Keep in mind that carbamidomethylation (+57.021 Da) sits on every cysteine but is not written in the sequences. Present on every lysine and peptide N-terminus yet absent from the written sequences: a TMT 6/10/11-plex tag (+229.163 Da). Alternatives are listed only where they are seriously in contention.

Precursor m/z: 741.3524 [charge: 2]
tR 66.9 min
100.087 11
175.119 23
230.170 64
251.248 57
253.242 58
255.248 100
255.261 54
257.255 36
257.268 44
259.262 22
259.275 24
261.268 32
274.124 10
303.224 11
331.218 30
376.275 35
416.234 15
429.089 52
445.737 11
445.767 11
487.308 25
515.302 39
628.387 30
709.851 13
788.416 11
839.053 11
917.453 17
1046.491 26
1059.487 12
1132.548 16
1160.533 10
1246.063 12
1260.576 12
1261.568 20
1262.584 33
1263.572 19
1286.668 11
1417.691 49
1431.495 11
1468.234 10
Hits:
#1 EGVLCEENM[+15.9949]R - 99%
Modifications: oxidation on M9; Molecular formula: C56[13C]4H101N16[15N]O22S2; Explained intensity: 29%; Bonds covered: 8 of 9; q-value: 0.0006
Annotated peaks:
175.119: y1
230.170: tag ion
331.218: a1
416.234: b2
487.308: a3
515.302: b3
628.387: b4
788.416: b5
917.453: b6
1046.491: b7
1059.487: y9-CH4SO
1132.548: a8
1160.533: b8

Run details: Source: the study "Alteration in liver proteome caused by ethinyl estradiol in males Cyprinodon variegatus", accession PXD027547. This sample is of Cyprinodon variegatus origin. Proteolysis: trypsin. Mass spectrometer: LTQ Orbitrap Elite.